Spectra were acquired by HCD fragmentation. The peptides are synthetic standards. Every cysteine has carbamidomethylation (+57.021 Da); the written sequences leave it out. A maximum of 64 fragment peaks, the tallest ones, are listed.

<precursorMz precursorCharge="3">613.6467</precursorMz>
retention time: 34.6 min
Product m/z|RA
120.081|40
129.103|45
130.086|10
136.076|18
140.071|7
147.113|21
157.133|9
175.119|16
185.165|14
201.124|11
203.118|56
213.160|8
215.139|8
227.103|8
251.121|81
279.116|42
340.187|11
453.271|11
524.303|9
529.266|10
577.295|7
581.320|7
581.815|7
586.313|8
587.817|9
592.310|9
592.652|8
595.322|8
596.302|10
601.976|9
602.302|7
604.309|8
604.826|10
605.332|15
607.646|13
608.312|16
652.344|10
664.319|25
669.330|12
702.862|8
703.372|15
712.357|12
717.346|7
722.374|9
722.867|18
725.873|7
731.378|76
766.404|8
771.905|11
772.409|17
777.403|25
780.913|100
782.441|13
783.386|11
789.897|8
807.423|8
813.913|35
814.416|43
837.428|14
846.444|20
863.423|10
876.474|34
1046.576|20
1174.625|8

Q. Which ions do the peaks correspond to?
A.
y1 +K 147.113
y5 664.319
y6 +I 777.403
y7 +V 876.474
y9 +GI 1046.576
y10 +Q 1174.625
y10(2+) 587.817
y11(2+) +E 652.344
y12(2+) +T 702.862
y13(2+) +G 731.378
y14(2+) +V 780.913
b2 +FM 279.116
y1-H2O 129.103
y1-NH3 130.086
y13-H2O(2+) 722.374
y13-NH3(2+) 722.867
y14-H2O(2+) 771.905
y15-H2O(2+) 837.428
a2 251.121
precursor-H2O(3+) 607.646
internal-IV-CO 185.165
internal-IS 201.124
internal-IV 213.160
Imm-F 120.081
y14-H2O(2+) isotope 772.409

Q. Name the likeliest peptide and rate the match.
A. FMVGTEQGIVISCNRK
Estimated confidence: confident